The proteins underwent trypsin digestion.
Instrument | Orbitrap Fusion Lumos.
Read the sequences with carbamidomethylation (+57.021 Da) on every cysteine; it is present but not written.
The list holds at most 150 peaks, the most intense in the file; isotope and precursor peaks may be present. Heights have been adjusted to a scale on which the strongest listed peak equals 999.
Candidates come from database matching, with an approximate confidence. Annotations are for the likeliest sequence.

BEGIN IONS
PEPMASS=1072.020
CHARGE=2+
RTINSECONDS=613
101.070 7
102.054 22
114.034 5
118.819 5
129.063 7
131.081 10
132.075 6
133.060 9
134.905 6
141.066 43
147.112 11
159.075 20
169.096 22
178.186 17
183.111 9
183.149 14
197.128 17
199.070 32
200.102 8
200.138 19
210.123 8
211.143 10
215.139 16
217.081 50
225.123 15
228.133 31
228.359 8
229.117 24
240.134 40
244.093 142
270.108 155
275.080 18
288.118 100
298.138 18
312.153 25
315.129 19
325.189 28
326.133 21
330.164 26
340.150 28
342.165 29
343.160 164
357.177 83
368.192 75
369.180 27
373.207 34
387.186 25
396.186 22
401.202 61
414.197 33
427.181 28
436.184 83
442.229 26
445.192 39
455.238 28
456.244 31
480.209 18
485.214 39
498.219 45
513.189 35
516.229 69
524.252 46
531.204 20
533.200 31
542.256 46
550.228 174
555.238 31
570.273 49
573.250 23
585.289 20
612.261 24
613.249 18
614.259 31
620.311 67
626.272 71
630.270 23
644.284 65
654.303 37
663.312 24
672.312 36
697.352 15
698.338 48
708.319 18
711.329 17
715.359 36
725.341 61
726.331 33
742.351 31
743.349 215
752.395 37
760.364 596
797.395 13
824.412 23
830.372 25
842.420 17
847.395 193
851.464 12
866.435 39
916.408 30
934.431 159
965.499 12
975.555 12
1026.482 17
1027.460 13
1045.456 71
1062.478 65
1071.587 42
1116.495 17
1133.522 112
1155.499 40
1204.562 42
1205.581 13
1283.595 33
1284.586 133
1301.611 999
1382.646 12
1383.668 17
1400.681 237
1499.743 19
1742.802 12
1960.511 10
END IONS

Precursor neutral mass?
In daltons, 2142.025, from (m/z − 1.00728) × 2.

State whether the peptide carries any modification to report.
No modification to report.

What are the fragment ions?
y1 147.112, y3 436.184, y4 550.228, y5 663.312, y6 760.364, y7 847.395, y8 934.431, y9 1062.478, y10 1133.522, y11 1204.562, y12 1301.611, y13 1400.681, y14 1499.743, b2 159.075, b3 288.118, b4 401.202, b5 516.229, b6 644.284, b7 743.349, b8 842.420, b14 1383.668, y4-NH3 533.200, y6-H2O 742.351, y7-NH3 830.372, y8-H2O 916.408, y9-NH3 1045.456, y10-NH3 1116.495, y12-H2O 1283.595, y12-NH3 1284.586, b2-H2O 141.066, b3-H2O 270.108, b5-H2O 498.219, b6-H2O 626.272, b7-H2O 725.341, b7-NH3 726.331, b8-H2O 824.412, a2 131.081, a4 373.207, a7 715.359, PA internal 169.096, PI-CO internal 183.149, VP internal 197.128, SE-H2O internal 199.070, AQ internal 200.102, QV-CO internal 200.138, PI internal 211.143, SE internal 217.081, QV internal 228.133, ID internal 229.117, PAA internal 240.134, DQ internal 244.093, NC internal 275.080, SEI-H2O internal 312.153, PIN internal 325.189, SEI internal 330.164, DQV internal 343.160, IDQ internal 357.177, PAAQ internal 368.192, DQVV internal 442.229, SEID internal 445.192, IDQV internal 456.244, PINC internal 485.214, PAAQSS internal 542.256, PINCE internal 614.259, imm. Q 101.070, imm. E 102.054

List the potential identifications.
ASEIDQVVPAAQSSPINCEK - high, 99%

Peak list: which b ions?
b2, b3, b4, b5, b6, b7, b8 and b14.

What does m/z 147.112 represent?
m/z 147.112: y1, the last residue (K), charge 1+.

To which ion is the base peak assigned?
mz=1301.611; ion=y12; description=the last 12 residues (PAAQSSPINCEK), charge 1+